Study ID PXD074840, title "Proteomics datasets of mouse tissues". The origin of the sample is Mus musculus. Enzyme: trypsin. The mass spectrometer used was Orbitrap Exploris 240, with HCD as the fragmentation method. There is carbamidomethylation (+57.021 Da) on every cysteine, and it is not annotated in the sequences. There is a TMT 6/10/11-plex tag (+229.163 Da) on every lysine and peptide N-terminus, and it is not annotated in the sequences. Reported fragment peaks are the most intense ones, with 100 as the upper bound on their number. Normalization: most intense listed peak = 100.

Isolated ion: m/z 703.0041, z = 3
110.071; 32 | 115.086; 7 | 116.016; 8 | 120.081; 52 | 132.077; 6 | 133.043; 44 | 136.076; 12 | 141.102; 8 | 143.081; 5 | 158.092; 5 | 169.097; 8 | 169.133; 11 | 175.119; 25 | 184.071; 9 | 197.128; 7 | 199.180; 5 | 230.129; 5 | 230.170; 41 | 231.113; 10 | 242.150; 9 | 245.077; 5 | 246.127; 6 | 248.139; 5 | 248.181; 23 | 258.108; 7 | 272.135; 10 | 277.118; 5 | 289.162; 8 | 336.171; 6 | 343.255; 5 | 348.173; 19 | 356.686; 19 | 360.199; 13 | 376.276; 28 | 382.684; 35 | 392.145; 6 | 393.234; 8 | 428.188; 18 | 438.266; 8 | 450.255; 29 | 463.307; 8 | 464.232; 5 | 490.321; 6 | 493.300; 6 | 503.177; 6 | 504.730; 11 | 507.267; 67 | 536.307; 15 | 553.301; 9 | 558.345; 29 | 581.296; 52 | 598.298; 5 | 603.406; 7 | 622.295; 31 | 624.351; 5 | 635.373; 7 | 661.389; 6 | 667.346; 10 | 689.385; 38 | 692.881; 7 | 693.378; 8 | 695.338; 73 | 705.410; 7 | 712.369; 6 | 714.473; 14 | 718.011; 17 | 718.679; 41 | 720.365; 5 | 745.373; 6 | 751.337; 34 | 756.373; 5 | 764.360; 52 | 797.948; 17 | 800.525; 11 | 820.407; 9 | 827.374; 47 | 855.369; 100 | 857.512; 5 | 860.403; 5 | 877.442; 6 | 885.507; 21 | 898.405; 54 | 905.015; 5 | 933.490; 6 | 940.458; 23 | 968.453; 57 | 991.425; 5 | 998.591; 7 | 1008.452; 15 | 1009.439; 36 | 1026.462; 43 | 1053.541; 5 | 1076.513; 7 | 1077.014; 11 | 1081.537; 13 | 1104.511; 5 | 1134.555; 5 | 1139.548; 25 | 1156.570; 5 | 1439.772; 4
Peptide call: YGMNCLIQFEDFANR [99%]
PTMs: only the fixed ones; Precursor mass error: +1.8 ppm; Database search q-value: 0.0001; Protein's organism: Mus musculus; Precursor neutral mass: 2105.990 Da
Interpreted peaks:
ion	m/z
y1	175.12
y2	289.16
y3	360.20
y4	507.27
y5	622.30
y6	751.34
y7	898.41
y8	1026.46
y9	1139.55
b1	393.23
b2	450.26
b3	581.30
b4	695.34
b5	855.37
b6	968.45
b7	1081.54
y1-NH3	158.09
y2-NH3	272.14
y8-H2O	1008.45
y8-NH3	1009.44
y8-H2O²⁺	504.73
a3	553.30
a4	667.35
a5	827.37
a6	940.46
a7	1053.54
internal-IQ	242.15
internal-ED	245.08
internal-FE	277.12
internal-FED	392.15
Imm-F	120.08
Imm-C(cam)	133.04
Imm-Y	136.08
whole tag	230.17